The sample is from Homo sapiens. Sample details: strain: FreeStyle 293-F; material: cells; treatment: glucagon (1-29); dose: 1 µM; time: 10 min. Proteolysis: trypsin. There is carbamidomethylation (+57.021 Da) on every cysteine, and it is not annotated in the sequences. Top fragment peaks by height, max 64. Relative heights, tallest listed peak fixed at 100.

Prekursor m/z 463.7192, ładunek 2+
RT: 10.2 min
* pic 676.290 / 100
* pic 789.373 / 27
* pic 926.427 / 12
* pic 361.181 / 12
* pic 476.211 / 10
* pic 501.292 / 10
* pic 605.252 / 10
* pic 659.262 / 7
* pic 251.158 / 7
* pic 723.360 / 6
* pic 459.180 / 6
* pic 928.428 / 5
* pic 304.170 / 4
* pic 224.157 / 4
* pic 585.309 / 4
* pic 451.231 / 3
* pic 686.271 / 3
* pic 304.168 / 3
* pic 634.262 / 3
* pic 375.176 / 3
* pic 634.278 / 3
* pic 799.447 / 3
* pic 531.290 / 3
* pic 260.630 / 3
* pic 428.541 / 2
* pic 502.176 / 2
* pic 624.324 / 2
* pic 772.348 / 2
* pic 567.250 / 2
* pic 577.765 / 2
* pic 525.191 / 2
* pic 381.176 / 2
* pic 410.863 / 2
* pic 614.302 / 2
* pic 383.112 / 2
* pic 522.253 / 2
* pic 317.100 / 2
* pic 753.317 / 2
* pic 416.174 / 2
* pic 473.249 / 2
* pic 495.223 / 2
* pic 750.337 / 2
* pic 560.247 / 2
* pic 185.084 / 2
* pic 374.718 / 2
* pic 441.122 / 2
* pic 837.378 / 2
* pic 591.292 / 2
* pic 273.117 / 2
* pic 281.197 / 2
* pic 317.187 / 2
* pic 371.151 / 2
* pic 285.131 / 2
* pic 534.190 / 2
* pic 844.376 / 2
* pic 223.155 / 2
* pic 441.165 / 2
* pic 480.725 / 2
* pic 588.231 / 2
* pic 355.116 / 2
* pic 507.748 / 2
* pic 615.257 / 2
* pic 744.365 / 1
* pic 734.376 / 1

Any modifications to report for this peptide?
None to report.

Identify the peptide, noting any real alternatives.
HIAEDADR
Probability correct: 99%

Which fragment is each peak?
a2 223.155, y2-NH3 273.117, y3 361.181, b4 451.231, y4-NH3 459.180, y4 476.211, y5-NH3 588.231, y5 605.252, y6-NH3 659.262, y6 676.290, y7-NH3 772.348, y7 789.373, p 926.427

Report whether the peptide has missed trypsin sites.
Missed sites: 0.

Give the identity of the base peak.
At m/z 676.290 the ion is y6, which denotes the last 6 residues (AEDADR), charge 1+.

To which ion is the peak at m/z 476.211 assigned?
The signal at m/z 476.211 is annotated y4: the last 4 residues (DADR), charge 1+.

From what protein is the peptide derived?
Tropomyosin alpha-1 chain (TPM1, P09493), residues 153 to 160.